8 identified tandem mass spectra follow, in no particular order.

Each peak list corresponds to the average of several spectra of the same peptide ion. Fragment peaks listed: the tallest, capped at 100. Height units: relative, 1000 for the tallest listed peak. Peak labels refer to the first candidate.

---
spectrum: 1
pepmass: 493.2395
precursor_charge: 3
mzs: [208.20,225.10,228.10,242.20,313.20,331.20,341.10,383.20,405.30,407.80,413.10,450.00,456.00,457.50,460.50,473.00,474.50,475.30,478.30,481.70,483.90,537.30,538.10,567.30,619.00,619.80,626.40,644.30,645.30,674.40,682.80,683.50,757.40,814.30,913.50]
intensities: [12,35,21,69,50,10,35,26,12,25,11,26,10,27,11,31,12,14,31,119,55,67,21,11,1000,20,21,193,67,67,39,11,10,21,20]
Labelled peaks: y3 at 383.20, y7 at 814.30, y7(2+) at 407.80, y8 at 913.50, y8(2+) at 457.50, y10(2+) at 619.00, y11(2+) at 682.80, b2 at 242.20, y2-18 at 228.10, y4-18 at 478.30, b2-17 at 225.10
Sequence: LQYC[+57.0215]VSC[+57.0215]AIHAR (prob. 99%)
Mods: carbamidomethylation on C4 and carbamidomethylation on C7
Protein's organism: Schizosaccharomyces pombe
Residues the ladder does not order: Y3-C4, S6-I9, H10-R12

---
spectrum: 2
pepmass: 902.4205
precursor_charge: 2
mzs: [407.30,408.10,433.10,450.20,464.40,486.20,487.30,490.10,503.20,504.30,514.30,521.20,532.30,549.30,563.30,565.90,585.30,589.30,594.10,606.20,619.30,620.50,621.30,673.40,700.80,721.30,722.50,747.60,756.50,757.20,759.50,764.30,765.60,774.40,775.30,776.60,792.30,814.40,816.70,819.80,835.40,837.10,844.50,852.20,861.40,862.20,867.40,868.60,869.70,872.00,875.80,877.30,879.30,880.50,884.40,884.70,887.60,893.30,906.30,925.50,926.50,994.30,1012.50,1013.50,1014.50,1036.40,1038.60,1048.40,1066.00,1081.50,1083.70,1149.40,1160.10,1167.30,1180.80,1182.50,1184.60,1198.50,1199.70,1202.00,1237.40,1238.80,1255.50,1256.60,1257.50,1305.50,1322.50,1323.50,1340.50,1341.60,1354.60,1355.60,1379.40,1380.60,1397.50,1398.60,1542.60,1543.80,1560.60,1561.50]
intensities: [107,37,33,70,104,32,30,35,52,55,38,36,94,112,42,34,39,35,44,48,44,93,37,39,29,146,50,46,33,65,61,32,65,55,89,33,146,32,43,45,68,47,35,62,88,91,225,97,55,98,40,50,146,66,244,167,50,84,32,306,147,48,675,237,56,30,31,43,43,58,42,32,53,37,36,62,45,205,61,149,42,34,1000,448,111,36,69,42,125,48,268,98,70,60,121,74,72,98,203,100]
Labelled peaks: y3 at 407.30, y5 at 563.30, y7 at 721.30, y9 at 925.50, y10 at 1012.50, y11 at 1198.50, y12 at 1255.50, y13 at 1354.60, b4 at 450.20, b5 at 549.30, b6 at 606.20, b7 at 792.30, b8 at 879.30, b13 at 1340.50, b14 at 1397.50, b15 at 1560.60, b4-17 at 433.10, b6-17 at 589.30, b7-17 at 775.30, b8-17 at 862.20, b13-18 at 1322.50, b15-18 at 1542.60, a5 at 521.20, a7 at 764.30, precursor-18(2+) at 893.30, y3 isotope at 408.10, y9 isotope at 926.50, y10 isotope at 1013.50, y11 isotope at 1199.70, y12 isotope at 1256.60, b13 isotope at 1341.60, y13 isotope at 1355.60, b14 isotope at 1398.60, b15 isotope at 1561.50
Sequence: NGDYVGWSGFTGVGYPK (prob. 99%)
Mods: none
Protein's organism: Schizosaccharomyces pombe
Residues the ladder does not order: N1-Y4, G9-F10, T11-G12, P16-K17

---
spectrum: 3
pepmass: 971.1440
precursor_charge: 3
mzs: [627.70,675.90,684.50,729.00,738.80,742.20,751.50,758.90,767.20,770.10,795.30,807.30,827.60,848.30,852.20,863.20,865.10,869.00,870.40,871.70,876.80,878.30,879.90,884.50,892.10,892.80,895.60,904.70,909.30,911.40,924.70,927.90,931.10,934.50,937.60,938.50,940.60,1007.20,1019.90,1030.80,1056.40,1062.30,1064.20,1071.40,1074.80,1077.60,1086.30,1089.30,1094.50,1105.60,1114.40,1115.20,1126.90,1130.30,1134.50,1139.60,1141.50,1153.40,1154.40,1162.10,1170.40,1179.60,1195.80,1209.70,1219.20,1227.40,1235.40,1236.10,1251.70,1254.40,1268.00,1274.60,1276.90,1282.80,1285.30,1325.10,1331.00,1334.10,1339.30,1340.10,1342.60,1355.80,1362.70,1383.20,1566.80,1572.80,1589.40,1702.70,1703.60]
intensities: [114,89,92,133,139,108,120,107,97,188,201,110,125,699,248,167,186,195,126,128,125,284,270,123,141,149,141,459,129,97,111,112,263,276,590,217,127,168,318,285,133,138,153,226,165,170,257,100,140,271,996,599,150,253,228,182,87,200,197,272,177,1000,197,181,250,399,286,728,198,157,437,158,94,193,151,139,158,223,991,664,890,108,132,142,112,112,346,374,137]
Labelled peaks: y7 at 751.50, y9 at 937.60, y13 at 1209.70, y27(2+) at 1334.10, b9 at 904.70, b11 at 1179.60, b16(2+) at 852.20, b18(2+) at 909.30, b24(2+) at 1219.20, b28(2+) at 1383.20, y11-18 at 1077.60, y9 isotope at 938.50
Sequence: NMITGTSQADC[+57.0215]AILIIGGGTGEFEAGISK (prob. 90%)
Mods: carbamidomethylation on C11
Residues the ladder does not order: N1-M2, I3-A9, D10-C11, A12-I16, G19-T20, G21-E22, F23-E24, A25-S28

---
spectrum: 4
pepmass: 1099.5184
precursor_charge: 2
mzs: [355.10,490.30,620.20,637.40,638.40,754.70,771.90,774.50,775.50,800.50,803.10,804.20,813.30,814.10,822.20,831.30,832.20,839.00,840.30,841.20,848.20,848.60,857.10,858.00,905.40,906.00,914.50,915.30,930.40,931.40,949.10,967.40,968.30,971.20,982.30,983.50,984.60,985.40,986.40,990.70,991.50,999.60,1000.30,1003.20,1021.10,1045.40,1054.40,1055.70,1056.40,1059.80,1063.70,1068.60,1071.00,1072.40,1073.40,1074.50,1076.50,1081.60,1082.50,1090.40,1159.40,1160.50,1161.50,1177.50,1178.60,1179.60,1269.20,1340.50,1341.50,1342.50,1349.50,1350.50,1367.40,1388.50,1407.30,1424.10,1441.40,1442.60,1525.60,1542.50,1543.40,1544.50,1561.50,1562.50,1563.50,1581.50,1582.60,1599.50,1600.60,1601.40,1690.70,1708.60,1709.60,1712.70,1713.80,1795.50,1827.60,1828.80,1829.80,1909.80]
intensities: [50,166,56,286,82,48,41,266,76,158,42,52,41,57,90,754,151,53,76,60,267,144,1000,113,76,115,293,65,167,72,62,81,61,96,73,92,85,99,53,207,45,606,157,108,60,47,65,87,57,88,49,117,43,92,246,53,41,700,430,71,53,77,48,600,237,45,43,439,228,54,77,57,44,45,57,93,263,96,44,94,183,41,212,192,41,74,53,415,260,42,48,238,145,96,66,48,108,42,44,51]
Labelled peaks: y4 at 490.30, y5 at 637.40, y6 at 774.50, y7 at 831.30, y8 at 930.40, y10 at 1177.50, y11 at 1340.50, y12 at 1441.40, y13 at 1542.50, y13(2+) at 771.90, y14 at 1599.50, y14(2+) at 800.50, y15 at 1712.70, y15(2+) at 857.10, y16 at 1827.60, y16(2+) at 914.50, y17(2+) at 971.20, y18(2+) at 999.60, b13 at 1367.40, b15 at 1561.50, b16 at 1708.60, b18 at 1909.80, y5-17 at 620.20, y7-18 at 813.30, y9-18 at 1072.40, y9-17 at 1073.40, y10-18 at 1159.40, y10-17 at 1160.50, y13-17 at 1525.60, y14-18 at 1581.50, b9-18 at 840.30, b13-18 at 1349.50, b16-18 at 1690.70, y6 isotope at 775.50, y7 isotope at 832.20, y8 isotope at 931.40, y9-17 isotope at 1074.50, y10-17 isotope at 1161.50, y10 isotope at 1178.60, y11 isotope at 1341.50, b13-18 isotope at 1350.50, y12 isotope at 1442.60, b15 isotope at 1562.50, y14 isotope at 1600.60, b16 isotope at 1709.60, y15 isotope at 1713.80
Sequence: SIGIDLGTTYSC[+57.0215]VGHFSNNR (prob. 99%)
Mods: carbamidomethylation on C12
Residues the ladder does not order: S1-I2, S11-C12, S17-N18, N19-R20

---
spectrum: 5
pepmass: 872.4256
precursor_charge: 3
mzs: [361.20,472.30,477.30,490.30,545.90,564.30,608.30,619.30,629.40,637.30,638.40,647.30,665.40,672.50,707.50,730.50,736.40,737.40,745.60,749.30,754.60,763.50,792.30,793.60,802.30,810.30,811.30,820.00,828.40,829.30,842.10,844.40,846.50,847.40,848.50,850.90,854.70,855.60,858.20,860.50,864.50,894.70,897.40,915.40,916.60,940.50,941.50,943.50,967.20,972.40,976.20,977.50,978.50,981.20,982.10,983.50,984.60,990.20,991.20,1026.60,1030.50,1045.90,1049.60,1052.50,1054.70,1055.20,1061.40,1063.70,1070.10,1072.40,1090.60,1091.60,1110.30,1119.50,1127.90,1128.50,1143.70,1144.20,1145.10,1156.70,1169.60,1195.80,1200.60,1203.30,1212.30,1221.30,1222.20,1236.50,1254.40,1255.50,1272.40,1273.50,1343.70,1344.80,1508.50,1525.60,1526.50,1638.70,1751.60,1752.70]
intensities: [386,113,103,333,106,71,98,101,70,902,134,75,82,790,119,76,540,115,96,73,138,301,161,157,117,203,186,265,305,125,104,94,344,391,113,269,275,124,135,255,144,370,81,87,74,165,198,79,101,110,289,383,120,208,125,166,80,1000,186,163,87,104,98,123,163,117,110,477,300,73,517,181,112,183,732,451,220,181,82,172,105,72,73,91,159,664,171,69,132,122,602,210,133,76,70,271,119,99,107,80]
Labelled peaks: y3 at 361.20, y4 at 490.30, y5 at 637.30, y6 at 736.40, y7 at 864.50, y8 at 977.50, y9 at 1090.60, y9(2+) at 545.90, y12 at 1343.70, y12(2+) at 672.50, y14(2+) at 793.60, y15(2+) at 850.90, y16(2+) at 894.70, y17(2+) at 976.20, y18(2+) at 1026.60, y19(2+) at 1070.10, y20(2+) at 1143.70, b4 at 477.30, b5 at 564.30, b6 at 665.40, b7 at 828.40, b8 at 915.40, b9 at 1030.50, b11 at 1272.40, b14 at 1525.60, b14(2+) at 763.50, b15 at 1638.70, b15(2+) at 820.00, b17(2+) at 940.50, b18(2+) at 990.20, b19(2+) at 1063.70, b20(2+) at 1127.90, b21(2+) at 1156.70, b22(2+) at 1221.30, y5-18 at 619.30, y7-17 at 847.40, y15-18(2+) at 842.10, b6-18 at 647.30, b8-18 at 897.40, b18-18(2+) at 981.20, b19-18(2+) at 1054.70, b22-18(2+) at 1212.30, y5 isotope at 638.40, y6 isotope at 737.40, b7 isotope at 829.30, y7-17 isotope at 848.50, y8 isotope at 978.50, y9 isotope at 1091.60, b11 isotope at 1273.50, y12 isotope at 1344.80, b14 isotope at 1526.50
Sequence: SEIFSTYSDNQPGVLIQVFEGER (prob. 99%)
Mods: none
Protein's organism: Schizosaccharomyces pombe
Residues the ladder does not order: S1-I3, N10-Q11, P12-V14

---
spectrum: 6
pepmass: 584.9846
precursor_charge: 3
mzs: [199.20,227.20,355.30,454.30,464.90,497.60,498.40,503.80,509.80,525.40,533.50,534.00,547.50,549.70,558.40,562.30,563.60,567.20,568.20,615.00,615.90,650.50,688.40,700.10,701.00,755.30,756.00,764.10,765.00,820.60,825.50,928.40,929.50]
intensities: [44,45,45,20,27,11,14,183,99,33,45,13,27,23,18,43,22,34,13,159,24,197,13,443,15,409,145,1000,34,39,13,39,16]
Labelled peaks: y8 at 928.40, y8(2+) at 464.90, y9(2+) at 533.50, y10(2+) at 615.00, y11(2+) at 650.50, y12(2+) at 700.10, y13(2+) at 764.10, y13(3+) at 509.80, y14(2+) at 820.60, y14(3+) at 547.50, b2 at 227.20, b3 at 355.30, b4 at 454.30, b5 at 525.40, b6 at 688.40, b7 at 825.50, b10(2+) at 562.30, y13-18(3+) at 503.80, a2 at 199.20, y13-18(2+) or y13-17(2+) at 755.30, y8 isotope at 929.50
Sequence: IIQVAYHPSNNELVR (prob. 99%)
Mods: none
Residues the ladder does not order: P8-N10, N11-R15

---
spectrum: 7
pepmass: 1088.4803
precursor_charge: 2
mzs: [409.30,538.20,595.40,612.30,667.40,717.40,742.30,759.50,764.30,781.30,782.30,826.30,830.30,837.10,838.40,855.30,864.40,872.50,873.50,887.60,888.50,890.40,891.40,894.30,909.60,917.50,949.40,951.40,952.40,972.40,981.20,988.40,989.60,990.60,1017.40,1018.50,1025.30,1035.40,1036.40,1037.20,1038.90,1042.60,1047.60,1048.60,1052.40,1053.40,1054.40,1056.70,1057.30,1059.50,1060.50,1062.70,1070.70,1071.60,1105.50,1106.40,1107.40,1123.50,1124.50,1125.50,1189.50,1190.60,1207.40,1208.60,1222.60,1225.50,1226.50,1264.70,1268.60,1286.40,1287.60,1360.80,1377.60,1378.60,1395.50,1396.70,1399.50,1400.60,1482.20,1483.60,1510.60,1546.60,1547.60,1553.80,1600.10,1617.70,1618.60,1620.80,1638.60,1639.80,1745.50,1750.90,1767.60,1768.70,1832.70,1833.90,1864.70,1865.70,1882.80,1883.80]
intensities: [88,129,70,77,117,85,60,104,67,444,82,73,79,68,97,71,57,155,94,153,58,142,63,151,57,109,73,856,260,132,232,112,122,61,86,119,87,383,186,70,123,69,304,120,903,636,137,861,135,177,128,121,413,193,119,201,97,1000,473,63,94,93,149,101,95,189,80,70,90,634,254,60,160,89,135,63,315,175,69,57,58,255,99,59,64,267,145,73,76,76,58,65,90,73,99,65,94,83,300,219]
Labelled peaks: y4 at 538.20, y6 at 781.30, y7 at 894.30, y8 at 951.40, y9 at 1052.40, y10 at 1123.50, y11 at 1286.40, y12 at 1399.50, y13 at 1546.60, y14 at 1617.70, y16 at 1832.70, y18(2+) at 981.20, b9 at 890.40, b12 at 1225.50, b14 at 1395.50, b16 at 1638.60, b18 at 1882.80, y6-17 at 764.30, y10-18 at 1105.50, y15-18(2+) at 864.40, b7-18 at 612.30, b9-18 at 872.50, b14-18 at 1377.60, b16-18 at 1620.80, b18-18 at 1864.70, b10-18 or y9-17 at 1035.40, y10-17 or b11-18 at 1106.40, y6 isotope at 782.30, b9 isotope at 891.40, b12 isotope at 1226.50, y11 isotope at 1287.60, b14 isotope at 1396.70, y12 isotope at 1400.60, y13 isotope at 1547.60, y14 isotope at 1618.60, b18-18 isotope at 1865.70, b18 isotope at 1883.80
Sequence: SQGASQAM[+15.9949]LYATGLNEEDM[+15.9949]K (prob. 99%)
Mods: oxidation on M8 and oxidation on M19
Protein's organism: Schizosaccharomyces pombe
Residues the ladder does not order: S1-Q2, G3-A4, S5-Q6, N15-E16, E17-D18, M19-K20

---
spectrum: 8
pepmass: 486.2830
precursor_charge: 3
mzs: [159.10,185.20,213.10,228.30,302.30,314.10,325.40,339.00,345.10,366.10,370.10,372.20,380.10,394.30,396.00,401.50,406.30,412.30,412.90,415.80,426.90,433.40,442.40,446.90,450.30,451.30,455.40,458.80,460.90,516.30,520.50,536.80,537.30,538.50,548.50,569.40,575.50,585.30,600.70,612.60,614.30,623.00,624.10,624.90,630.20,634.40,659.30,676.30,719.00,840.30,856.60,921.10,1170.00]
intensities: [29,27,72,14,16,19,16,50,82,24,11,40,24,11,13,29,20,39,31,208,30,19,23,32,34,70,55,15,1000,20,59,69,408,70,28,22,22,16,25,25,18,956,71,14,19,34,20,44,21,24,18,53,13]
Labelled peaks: y4 at 548.50, y5 at 676.30, y6(2+) at 412.30, y7(2+) at 460.90, y10(2+) at 623.00, b2 at 213.10, b5 at 537.30, b6 at 634.40, b8(2+) at 455.40, y5-17 at 659.30, a2 at 185.20
Sequence: LVPNIPFQM[+15.9949]LLR (prob. 99%)
Mods: oxidation on M9
Protein's organism: Schizosaccharomyces pombe
Residues the ladder does not order: L1-V2, P3-I5, M9-R12

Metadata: The specimen is from Schizosaccharomyces pombe. Fragmentation was carried out by CID. Fragment m/z values are accurate only to about 0.5.